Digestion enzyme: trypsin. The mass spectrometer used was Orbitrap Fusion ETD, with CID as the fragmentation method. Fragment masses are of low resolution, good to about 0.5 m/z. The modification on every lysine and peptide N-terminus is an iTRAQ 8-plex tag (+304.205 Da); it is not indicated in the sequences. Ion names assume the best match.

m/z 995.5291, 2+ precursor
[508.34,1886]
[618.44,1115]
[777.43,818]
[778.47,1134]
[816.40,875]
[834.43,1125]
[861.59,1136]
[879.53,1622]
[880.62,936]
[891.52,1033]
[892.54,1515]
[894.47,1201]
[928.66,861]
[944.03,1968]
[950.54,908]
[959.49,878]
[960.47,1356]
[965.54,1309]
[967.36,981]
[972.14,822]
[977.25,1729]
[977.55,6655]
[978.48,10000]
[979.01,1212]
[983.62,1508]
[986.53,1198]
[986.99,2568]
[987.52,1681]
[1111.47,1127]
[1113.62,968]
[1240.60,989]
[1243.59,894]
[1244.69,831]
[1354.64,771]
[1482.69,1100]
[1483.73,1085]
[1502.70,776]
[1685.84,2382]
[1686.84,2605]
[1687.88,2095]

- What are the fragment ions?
  508.34 = y2, 879.53 = y5, 1243.59 = y8, 618.44 = b3, 834.43 = b5, 1111.47 = b7, 1240.60 = b8, 1482.69 = b10, 861.59 = y5-18, 1354.64 = y9-18, 816.40 = b5-18, 986.53 = p-18^2, 987.52 = p-17^2, 880.62 = y5+i, 1244.69 = y8+i

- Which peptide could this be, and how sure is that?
  #1 ALEESNYELEGK: 0.99

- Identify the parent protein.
  Keratin, type I cytoskeletal 10 (KRT10, P13645), residues 166 to 177.